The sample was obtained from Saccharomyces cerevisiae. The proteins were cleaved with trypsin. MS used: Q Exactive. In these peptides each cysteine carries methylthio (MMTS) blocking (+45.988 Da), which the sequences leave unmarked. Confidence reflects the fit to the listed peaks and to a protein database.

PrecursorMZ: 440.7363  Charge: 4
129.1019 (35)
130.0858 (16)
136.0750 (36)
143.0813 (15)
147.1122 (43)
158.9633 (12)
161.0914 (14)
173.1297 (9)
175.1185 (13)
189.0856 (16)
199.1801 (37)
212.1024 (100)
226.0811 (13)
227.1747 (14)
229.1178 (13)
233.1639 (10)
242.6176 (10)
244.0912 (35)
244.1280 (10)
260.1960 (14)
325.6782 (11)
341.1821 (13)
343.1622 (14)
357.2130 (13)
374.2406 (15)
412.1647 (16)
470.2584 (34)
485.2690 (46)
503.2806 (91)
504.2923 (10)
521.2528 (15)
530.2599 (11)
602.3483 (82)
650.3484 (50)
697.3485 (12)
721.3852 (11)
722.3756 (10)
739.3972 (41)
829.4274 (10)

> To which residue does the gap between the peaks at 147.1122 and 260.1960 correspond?
The peaks are 113.0838 apart, matching leucine or isoleucine (L/I) with residue mass 113.0841.

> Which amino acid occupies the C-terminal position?
It is lysine (K).

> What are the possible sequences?
STDKHFLETVVENLK, high

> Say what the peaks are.
y(1) +K 147.1122
y(2) +L 260.1960
y(3) +N 374.2406
y(4) +E 503.2806
y(5) +V 602.3483
b(2) +ST 189.0856
b(7) 829.4274
b(9)++ +ET 530.2599
y(1)-H2O 129.1019
y(1)-NH3 130.0858
y(3)-NH3 357.2130
y(4)-H2O 485.2690
b(9)-H2O++ 521.2528
a(2) 161.0914
internal VEN 343.1622

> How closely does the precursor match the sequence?
The calculated m/z is 440.7361, so the error is +0.5 ppm.

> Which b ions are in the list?
b2, b7 and b9.